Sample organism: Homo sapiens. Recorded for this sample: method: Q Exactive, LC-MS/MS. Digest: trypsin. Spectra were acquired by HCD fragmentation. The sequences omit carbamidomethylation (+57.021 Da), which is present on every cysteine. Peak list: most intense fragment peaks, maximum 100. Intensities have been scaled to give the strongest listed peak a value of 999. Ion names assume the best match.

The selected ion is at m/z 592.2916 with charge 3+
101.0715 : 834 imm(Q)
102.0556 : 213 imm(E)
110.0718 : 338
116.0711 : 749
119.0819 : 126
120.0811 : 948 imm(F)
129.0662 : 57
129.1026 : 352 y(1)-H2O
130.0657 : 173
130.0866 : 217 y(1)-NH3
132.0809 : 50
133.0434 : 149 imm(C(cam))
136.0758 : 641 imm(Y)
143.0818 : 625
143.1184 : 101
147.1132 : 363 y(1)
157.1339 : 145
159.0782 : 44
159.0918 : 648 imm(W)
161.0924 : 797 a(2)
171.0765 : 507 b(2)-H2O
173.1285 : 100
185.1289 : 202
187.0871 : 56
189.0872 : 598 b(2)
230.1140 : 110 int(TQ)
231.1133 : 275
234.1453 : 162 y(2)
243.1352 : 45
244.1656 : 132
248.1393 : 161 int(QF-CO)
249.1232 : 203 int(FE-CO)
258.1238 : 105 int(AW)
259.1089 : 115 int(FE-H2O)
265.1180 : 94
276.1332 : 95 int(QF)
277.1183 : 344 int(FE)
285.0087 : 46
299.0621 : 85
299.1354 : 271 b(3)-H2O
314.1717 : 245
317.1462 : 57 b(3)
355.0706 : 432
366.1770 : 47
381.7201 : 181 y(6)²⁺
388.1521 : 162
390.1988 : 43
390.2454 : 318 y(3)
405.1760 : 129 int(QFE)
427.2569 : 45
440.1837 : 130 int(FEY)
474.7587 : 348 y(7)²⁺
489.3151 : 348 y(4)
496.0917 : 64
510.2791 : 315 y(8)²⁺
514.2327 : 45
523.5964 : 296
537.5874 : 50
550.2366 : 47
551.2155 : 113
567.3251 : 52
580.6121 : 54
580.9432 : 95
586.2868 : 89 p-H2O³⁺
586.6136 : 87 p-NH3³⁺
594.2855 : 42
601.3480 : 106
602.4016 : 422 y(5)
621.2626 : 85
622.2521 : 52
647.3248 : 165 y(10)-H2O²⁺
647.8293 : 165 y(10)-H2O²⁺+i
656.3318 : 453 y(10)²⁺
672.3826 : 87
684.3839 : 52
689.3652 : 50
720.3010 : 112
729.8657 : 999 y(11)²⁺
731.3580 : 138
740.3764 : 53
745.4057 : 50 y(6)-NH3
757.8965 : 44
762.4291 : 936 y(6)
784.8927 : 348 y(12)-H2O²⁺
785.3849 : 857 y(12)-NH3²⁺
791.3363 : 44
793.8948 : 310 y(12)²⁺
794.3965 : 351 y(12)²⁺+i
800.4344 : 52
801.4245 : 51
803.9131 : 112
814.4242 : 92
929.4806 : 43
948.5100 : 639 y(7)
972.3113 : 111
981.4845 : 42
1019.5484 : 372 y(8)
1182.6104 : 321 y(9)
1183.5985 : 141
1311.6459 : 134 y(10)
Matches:
1. STQFEYAWCLVRSK, 99%
Formula: C80H119N21O23S | Theoretical neutral mass: 1773.8508 Da | Precursor mass error: +1.2 ppm | Intensity explained: 71% | Bonds covered: 12 of 13 | From protein: Mitochondrial fission 1 protein (FIS1, Q9Y3D6) | Location: 33-46 | Species: Homo sapiens | Order taken from the database: S1-T2